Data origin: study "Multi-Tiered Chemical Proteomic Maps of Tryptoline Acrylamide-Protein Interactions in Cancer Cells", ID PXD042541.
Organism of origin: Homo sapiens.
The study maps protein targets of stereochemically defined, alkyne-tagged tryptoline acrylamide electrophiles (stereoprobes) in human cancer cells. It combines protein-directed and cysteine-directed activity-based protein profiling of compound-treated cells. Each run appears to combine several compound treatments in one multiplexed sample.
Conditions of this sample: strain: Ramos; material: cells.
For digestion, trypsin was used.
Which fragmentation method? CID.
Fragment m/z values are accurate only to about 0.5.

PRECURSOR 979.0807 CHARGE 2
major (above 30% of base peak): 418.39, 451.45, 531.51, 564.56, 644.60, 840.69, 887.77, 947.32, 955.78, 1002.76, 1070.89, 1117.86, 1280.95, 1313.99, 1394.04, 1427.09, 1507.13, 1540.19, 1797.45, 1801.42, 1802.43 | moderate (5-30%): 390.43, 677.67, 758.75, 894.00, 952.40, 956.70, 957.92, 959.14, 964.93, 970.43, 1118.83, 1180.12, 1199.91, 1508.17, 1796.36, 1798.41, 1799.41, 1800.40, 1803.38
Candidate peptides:
  [+304.2071]-LLLNEDDYLIK[+304.2071] (prob. 99%)
Modifications: a TMTpro tag on the N-terminus and a TMTpro tag on K11; Chemical formula: C78[13C]14H151N15[15N]4O26; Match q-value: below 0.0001; Protein's organism: Homo sapiens; Residues the ladder does not order: none
Matched peaks:
390.43 a1
418.39 b1
451.45 y1
531.51 b2
564.56 y2
644.60 b3
677.67 y3
758.75 b4
840.69 y4
887.77 b5
955.78 y5
956.70 y5 M+1
970.43 precursor-H2O^2
1002.76 b6
1070.89 y6
1117.86 b7
1118.83 b7 M+1
1199.91 y7
1280.95 b8
1313.99 y8
1394.04 b9
1427.09 y9
1507.13 b10
1508.17 b10 M+1
1540.19 y10